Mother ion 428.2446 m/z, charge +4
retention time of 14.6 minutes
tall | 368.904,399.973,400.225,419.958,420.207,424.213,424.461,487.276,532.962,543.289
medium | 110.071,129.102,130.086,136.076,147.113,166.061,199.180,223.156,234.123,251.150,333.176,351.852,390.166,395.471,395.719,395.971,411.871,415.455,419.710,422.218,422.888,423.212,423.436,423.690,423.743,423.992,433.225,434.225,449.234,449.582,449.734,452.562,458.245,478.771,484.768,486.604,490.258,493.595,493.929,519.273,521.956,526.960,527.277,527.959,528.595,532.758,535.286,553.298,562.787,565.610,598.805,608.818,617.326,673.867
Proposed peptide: IHLIQHQRIHTGEK [almost certain, 99%]
PTMs: none | Calculated monoisotopic mass: 1708.9485 Da | Share of listed intensity explained: 39% | Observed mass: 1708.949 Da
Annotated peaks: [(532.962, "y13+++"), (487.276, "y12+++"), (399.973, "y13++++"), (400.225, "y13++++ iso1"), (129.102, "y1-H2O"), (251.150, "b2"), (423.992, "p-NH3++++"), (617.326, "y10++"), (147.113, "y1"), (110.071, "imm(H)"), (423.743, "p-H2O++++"), (484.768, "y8++"), (449.582, "y11+++"), (553.298, "y9++"), (673.867, "y11++"), (130.086, "y1-NH3"), (434.225, "y4"), (608.818, "y10-NH3++"), (521.956, "b13+++"), (333.176, "y3"), (223.156, "a2")]

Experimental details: Conditions of this sample: run type: standard. Fragmented using HCD. The sample consists of synthetic peptides.